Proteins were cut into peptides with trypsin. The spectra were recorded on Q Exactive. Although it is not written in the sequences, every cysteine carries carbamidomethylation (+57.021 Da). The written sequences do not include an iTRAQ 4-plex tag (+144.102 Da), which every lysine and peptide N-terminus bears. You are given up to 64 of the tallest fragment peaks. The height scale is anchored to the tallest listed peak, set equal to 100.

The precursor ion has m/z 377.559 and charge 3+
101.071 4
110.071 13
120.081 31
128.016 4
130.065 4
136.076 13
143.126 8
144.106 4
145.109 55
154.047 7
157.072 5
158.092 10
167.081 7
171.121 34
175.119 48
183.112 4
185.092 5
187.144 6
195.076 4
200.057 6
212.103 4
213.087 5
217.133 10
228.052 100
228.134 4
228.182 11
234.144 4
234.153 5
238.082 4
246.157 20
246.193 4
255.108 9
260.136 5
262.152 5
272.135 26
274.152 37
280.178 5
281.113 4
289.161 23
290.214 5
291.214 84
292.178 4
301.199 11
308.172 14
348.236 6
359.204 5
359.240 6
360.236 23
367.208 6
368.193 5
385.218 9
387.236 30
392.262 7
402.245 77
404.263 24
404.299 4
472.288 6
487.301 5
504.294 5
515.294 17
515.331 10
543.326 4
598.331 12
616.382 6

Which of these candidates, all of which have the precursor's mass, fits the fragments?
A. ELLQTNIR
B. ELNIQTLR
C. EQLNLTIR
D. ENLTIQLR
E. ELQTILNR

Choose E, ELQTILNR.

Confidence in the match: secure
Ion assignments:
| m/z | ion |
|---|---|
| 101.071 | Imm-Q |
| 145.109 | cleaved tag |
| 158.092 | y1-NH3 |
| 175.119 | y1 |
| 246.157 | a1 |
| 272.135 | y2-NH3 |
| 274.152 | b1 |
| 289.161 | y2 |
| 359.240 | a2 |
| 385.218 | y3-NH3 |
| 387.236 | b2 |
| 402.245 | y3 |
| 487.301 | a3 |
| 515.294 | b3 |
| 515.331 | y4 |
| 598.331 | b4-H2O |
| 616.382 | y5 |